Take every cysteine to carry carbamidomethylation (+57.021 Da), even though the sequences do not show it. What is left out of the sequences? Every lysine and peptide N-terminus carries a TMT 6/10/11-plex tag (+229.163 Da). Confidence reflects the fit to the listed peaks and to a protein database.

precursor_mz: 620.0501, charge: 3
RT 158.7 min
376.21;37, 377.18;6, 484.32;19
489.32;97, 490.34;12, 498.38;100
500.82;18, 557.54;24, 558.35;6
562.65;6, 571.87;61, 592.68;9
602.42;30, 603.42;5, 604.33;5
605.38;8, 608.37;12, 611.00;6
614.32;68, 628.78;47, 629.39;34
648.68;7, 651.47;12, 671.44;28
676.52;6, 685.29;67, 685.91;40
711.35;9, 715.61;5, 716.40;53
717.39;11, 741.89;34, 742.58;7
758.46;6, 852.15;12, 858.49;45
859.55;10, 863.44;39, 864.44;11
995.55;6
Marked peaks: 376.21 is y1 | 489.32 is y2 | 602.42 is y3 | 716.40 is y4 | 863.44 is y5 | 500.82 is y6++ | 651.47 is y9++ | 758.46 is y11++ | 711.35 is b5 | 858.49 is b6 | 995.55 is b7 | 498.38 is b7++ | 571.87 is b8++ | 628.78 is b9++ | 685.29 is b10++ | 741.89 is b11++ | 676.52 is b10-H2O++ | 614.32 is precursor-H2O+++ | 377.18 is y1 iso1 | 490.34 is y2 iso1 | 603.42 is y3 iso1 | 717.39 is y4 iso1 | 859.55 is b6 iso1 | 864.44 is y5 iso1
ID: LLTPGFHFNILK, 99%
Elemental formula: C85[13C]8H146N18[15N]2O19
Theoretical neutral mass: 1857.1282 Da
Precursor error: +0.1 ppm
Backbone bonds with an ion: 9 of 11
Protein match: Cytochrome P450 4X1 (CYP4X1, Q8N118)

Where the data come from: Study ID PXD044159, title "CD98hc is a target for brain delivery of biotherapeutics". The biological material was derived from Homo sapiens. Cleavage enzyme: trypsin. Peptides were fragmented with CID and the spectra were recorded on Orbitrap Fusion. Low-resolution MS/MS; allow 0.5 m/z on fragment masses.